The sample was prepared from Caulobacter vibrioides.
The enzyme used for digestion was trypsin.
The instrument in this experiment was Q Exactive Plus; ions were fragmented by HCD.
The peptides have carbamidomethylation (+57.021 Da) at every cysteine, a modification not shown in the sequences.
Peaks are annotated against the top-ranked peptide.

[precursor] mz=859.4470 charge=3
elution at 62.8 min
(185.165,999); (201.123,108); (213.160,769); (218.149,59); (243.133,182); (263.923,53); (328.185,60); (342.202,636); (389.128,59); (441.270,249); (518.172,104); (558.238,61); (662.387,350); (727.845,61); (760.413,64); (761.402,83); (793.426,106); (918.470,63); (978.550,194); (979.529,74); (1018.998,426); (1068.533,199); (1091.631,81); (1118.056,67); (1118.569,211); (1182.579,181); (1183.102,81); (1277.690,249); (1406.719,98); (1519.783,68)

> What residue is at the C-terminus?
Lysine, K.

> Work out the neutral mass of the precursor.
Computed: 2575.319 Da. Method: (m/z − 1.00728) × 3.

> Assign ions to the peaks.
218.149 y(2), 662.387 y(6), 793.426 y(7), 978.550 y(9), 1091.631 y(10), 1277.690 y(12), 1406.719 y(13), 760.413 y(14)²⁺, 1018.998 y(19)²⁺, 1068.533 y(20)²⁺, 1118.056 y(21)²⁺, 1182.579 y(22)²⁺, 213.160 b(2), 342.202 b(3), 441.270 b(4), 201.123 y(2)-NH3, 185.165 a(2), 243.133 internal IE, 328.185 internal EVV, 389.128 internal SDDA

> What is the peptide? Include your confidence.
VIEVVSDDAELEGEIGKMPFSIAK, 0.99

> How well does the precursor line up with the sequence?
The error is +3.9 ppm relative to the theoretical m/z of 859.4437.

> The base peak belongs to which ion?
You are looking at a(2) at m/z 185.165, which corresponds to the first 2 residues (VI), charge 1+, minus CO.

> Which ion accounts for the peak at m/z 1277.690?
m/z 1277.690 is identified as y(12), representing the last 12 residues (GEIGKMPFSIAK), charge 1+.